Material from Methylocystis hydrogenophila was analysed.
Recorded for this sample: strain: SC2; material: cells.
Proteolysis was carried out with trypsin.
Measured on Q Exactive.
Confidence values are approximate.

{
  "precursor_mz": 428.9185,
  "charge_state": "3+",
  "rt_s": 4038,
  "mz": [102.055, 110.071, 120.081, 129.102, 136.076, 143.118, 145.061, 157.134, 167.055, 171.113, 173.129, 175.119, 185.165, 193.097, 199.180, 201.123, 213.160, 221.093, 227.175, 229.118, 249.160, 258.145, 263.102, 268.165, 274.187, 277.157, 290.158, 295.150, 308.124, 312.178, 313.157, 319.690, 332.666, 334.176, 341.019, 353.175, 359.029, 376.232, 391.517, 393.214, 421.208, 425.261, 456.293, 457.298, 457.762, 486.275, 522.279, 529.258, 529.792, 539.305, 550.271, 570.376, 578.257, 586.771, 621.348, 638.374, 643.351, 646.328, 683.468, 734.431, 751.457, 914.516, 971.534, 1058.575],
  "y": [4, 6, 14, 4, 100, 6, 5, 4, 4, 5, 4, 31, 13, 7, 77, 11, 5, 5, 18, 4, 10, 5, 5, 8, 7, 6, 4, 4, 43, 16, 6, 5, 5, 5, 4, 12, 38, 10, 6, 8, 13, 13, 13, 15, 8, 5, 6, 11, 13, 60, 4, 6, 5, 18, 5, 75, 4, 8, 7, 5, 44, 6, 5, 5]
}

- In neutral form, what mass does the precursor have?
  1283.734 Da, the result of (m/z minus 1.00728) times 3.

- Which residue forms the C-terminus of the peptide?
  Arginine (R)

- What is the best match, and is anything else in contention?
  1) LLSGYLVNLHR - 99%

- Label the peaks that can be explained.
  110.07 is H immonium; 136.08 is Y immonium; 145.06 is int. SG; 173.13 is int. LS-CO; 175.12 is y1; 185.17 is int. LV-CO; 193.10 is int. GY-CO; 199.18 is a2; 201.12 is int. LS; 213.16 is int. LV; 221.09 is int. GY; 227.18 is b2; 249.16 is int. YL-CO; 258.15 is int. LSG; 277.16 is int. YL; 295.15 is y2-NH3; 308.12 is int. SGY; 312.18 is y2; 319.69 is y5++; 334.18 is int. GYL; 376.23 is y6++; 421.21 is int. LSGY; 425.26 is y3; 457.76 is y7++; 486.28 is y8++; 522.28 is y4-NH3; 529.79 is y9++; 539.31 is y4; 621.35 is y5-NH3; 638.37 is y5; 734.43 is y6-NH3; 751.46 is y6; 914.52 is y7; 971.53 is y8; 1058.58 is y9

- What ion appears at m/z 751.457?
  m/z 751.457 is y6: the last 6 residues (LVNLHR), charge 1+.

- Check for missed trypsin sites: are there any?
  Missed sites: 0.

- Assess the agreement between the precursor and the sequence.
  Error -1.0 ppm vs. calculated m/z 428.9189.

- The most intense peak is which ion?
  The identity of the m/z 136.076 peak is Y immonium: the immonium ion of tyrosine.